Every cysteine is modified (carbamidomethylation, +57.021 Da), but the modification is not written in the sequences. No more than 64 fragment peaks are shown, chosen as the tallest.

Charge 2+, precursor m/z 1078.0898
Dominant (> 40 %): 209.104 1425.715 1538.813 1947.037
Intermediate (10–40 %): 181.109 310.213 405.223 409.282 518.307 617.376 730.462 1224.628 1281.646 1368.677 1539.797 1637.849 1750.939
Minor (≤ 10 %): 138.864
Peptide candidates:
1. HAPVIVIGSGPAGYTAAIYAAR (high)
Elemental formula: C99H155N27O27
Calculated mass: 2154.1586 Da
Share of listed intensity explained: 93%
Bond coverage: 8 of 21
Source protein: Thioredoxin reductase (trxB, Q57C14)
Location: 5-26
Neutral mass: 2154.165 Da
Residues whose order the peaks leave open: H1-A2, P3-V4, P11-R22
Marked peaks:
- a2, 181.11
- b2, 209.10
- int(PVI), 310.21
- b4, 405.22
- int(PVIV), 409.28
- b5, 518.31
- b6, 617.38
- b7, 730.46
- y12, 1224.63
- y13, 1281.65
- y14, 1368.68
- y15, 1425.72
- y16, 1538.81
- y17, 1637.85
- y18, 1750.94
- y20, 1947.04

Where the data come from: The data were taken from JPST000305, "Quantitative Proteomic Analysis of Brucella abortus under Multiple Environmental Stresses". This one is from Brucella abortus. Experimental condition: strain: 104-M; material: cells. enzyme=trypsin. Instrument used: Q Exactive.